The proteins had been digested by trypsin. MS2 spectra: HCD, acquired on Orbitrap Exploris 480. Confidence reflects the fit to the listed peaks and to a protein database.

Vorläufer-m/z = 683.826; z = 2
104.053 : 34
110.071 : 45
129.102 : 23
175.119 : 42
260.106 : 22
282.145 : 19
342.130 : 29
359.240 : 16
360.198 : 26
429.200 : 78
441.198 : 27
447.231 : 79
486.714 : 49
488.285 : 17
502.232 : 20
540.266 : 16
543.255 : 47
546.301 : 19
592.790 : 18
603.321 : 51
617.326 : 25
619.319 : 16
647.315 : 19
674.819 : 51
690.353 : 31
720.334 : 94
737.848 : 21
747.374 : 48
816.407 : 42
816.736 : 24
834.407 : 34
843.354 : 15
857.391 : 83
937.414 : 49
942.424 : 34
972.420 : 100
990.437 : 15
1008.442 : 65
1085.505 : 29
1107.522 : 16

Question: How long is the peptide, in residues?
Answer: It contains 12 residues.

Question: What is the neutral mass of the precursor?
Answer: That works out to 1365.637 Da: (m/z − 1.00728) × 2.

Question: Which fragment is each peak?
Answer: y1 +R at 175.12; y3 +LA at 359.24; y4 +E at 488.29; y5 +E at 617.33; y6 +C at 720.33; y7 +H at 857.39; y7++ at 429.20; y8 +D at 972.42; y8++ at 486.71; y9 +L at 1085.51; y9++ at 543.26; y10++ +V at 592.79; b3 +[Gln->pyro-Glu]-QAV at 282.15; b6 +LDH at 647.32; a6 at 619.32; parent-H2O++ at 674.82; imm(H) at 110.07

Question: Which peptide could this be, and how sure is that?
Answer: [Gln->pyro-Glu]-QAVLDHCEELAR
Confidence: very high
Likely co-fragmented peptide: AGMLEPEDVVACSGSGVSGAGR (3+, m/z 683.65): b3 at 260.11; y4 at 360.20; y5 at 447.23; b5 at 502.23; y6 at 546.30; y7 at 603.32; y8 at 690.35; y9 at 747.37; y10 at 834.41; b8 at 843.35; y11 at 937.41; b9 at 942.42; y13 at 1107.52